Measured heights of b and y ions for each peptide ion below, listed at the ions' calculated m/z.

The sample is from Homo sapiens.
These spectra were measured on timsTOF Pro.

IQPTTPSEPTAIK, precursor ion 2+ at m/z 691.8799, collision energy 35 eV
[1123.5630, 1.000] b11+ | [432.2816, 0.882] y4+ | [339.2027, 0.860] b3+
[842.4618, 0.860] y8+ | [943.5095, 0.656] y9+ | [541.2980, 0.538] b5+
[1044.5571, 0.398] y10+ | [1141.6100, 0.097] y11+

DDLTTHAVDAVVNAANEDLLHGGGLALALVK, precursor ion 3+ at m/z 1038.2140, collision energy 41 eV
[898.5720, 1.000] y10+ | [569.7724, 0.976] b11++ | [614.4236, 0.940] y6+
[988.0522, 0.868] y20++ | [1035.6310, 0.843] y11+ | [1138.5375, 0.843] b11+
[683.2995, 0.795] b6+ | [968.4319, 0.771] b9+ | [1342.1698, 0.747] b27++
[711.8466, 0.711] b14++ | [1237.6060, 0.590] b12+ | [1039.4691, 0.554] b10+

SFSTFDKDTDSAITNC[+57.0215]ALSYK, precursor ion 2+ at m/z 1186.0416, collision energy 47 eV
[397.2082, 1.000] y3+ | [510.2922, 0.720] y4+ | [1140.5718, 0.701] y10+
[956.4506, 0.505] y8+ | [855.4029, 0.477] y7+ | [1144.4794, 0.458] b10+
[685.2828, 0.318] b6+

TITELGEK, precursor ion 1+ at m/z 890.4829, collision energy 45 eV
[333.1768, 1.000] y3+ | [446.2609, 0.966] y4+ | [676.3512, 0.778] y6+
[744.3774, 0.556] b7+ | [575.3035, 0.461] y5+

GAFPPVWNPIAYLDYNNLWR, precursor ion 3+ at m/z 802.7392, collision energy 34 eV
[919.4547, 1.000] y14++ | [702.3682, 0.860] y5+ | [588.3253, 0.608] y4+
[361.1983, 0.538] y2+ | [1066.0416, 0.521] y17++ | [664.3251, 0.491] y10++
[1093.5425, 0.491] y8+ | [276.1343, 0.450] b3+ | [1150.6044, 0.421] b11+
[968.9888, 0.316] y15++ | [980.4584, 0.310] y7+ | [373.1870, 0.292] b4+
[869.4305, 0.292] b8+ | [1327.6429, 0.281] y10+ | [865.4315, 0.211] y6+

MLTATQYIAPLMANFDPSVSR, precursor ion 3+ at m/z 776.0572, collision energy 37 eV
[807.3995, 1.000] y7+ | [461.2249, 0.737] y8++ | [1123.5200, 0.731] y10+
[921.4424, 0.718] y8+ | [667.3321, 0.692] y12++ | [702.8506, 0.609] y13++
[660.3311, 0.564] y6+ | [1334.6847, 0.564] b12+ | [346.1795, 0.558] b3+
[759.3927, 0.558] y14++ | [417.2166, 0.539] b4+ | [922.4703, 0.519] b8+
[545.3042, 0.513] y5+ | [809.3862, 0.487] b7+ | [646.3229, 0.468] b6+
[448.2514, 0.429] y4+ | [1203.6442, 0.404] b11+ | [992.4796, 0.327] y9+
[518.2643, 0.263] b5+ | [993.5074, 0.263] b9+ | [562.2637, 0.250] y10++
[1090.5602, 0.212] b10+ | [1236.6041, 0.070] y11+

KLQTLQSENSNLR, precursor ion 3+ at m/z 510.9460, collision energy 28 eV
[819.3955, 1.000] y7+ | [402.2459, 0.889] y3+ | [471.2926, 0.815] b4+
[242.1863, 0.691] b2+ | [489.2780, 0.685] y4+ | [521.7800, 0.624] b9++
[530.7727, 0.586] y9++ | [732.3635, 0.580] y6+ | [370.2449, 0.568] b3+
[603.3209, 0.309] y5+ | [712.4352, 0.296] b6+ | [1042.5527, 0.296] b9+
[1060.5382, 0.247] y9+ | [947.4541, 0.235] y8+ | [288.2030, 0.222] y2+
[584.3766, 0.210] b5+

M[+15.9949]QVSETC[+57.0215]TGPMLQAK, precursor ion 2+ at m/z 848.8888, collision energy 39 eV
[852.3226, 1.000] b7+ | [687.3858, 0.556] y6+ | [375.1697, 0.514] b3+
[845.4550, 0.490] y8+ | [1106.5333, 0.292] y10+ | [1322.6079, 0.271] y12+
[744.4073, 0.247] y7+ | [346.2085, 0.239] y3+ | [1235.5759, 0.202] y11+
[462.2017, 0.128] b4+ | [1005.4856, 0.103] y9+ | [276.1013, 0.078] b2+

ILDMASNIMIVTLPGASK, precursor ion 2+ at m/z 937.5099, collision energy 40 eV
[772.4564, 1.000] y8+ | [572.3402, 0.766] y6+ | [342.2024, 0.695] b3+
[459.2562, 0.674] y5+ | [1129.6649, 0.603] y11+ | [1102.5635, 0.575] b10+
[885.5404, 0.560] y9+ | [544.2800, 0.532] b5+ | [1016.5809, 0.532] y10+
[1201.6320, 0.518] b11+ | [989.4794, 0.454] b9+ | [1243.7079, 0.433] y12+
[673.3879, 0.383] y7+ | [858.4390, 0.241] b8+ | [745.3549, 0.227] b7+

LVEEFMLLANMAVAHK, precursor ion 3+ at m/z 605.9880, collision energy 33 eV
[841.4349, 1.000] y8+ | [1067.6030, 0.767] y10+ | [770.3978, 0.695] y7+
[851.9364, 0.695] y15++ | [454.2773, 0.635] y4+ | [656.3549, 0.581] y6+
[802.4022, 0.539] y14++ | [525.3143, 0.455] y5+ | [954.5189, 0.437] y9+
[471.2449, 0.413] b4+ | [862.4379, 0.413] b7+ | [284.1717, 0.353] y2+
[749.3538, 0.317] b6+ | [618.3134, 0.275] b5+ | [355.2088, 0.258] y3+
[975.5220, 0.234] b8+ | [1198.6436, 0.192] y11+ | [673.3596, 0.060] y12++

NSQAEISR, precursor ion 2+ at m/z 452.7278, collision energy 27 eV
[504.2776, 1.000] y4+ | [375.2350, 0.968] y3+ | [575.3148, 0.873] y5+
[703.3734, 0.738] y6+ | [790.4053, 0.452] y7+

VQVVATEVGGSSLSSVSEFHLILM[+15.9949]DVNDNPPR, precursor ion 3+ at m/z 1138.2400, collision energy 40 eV
[1294.1265, 1.000] y24++ | [497.3082, 0.588] b5+ | [1408.1820, 0.576] y26++
[883.4883, 0.551] b9+ | [940.5098, 0.487] b10+ | [1093.5310, 0.462] y19++
[727.3985, 0.437] b7+ | [1343.6606, 0.392] y25++ | [826.4669, 0.291] b8+
[1227.6580, 0.165] b13+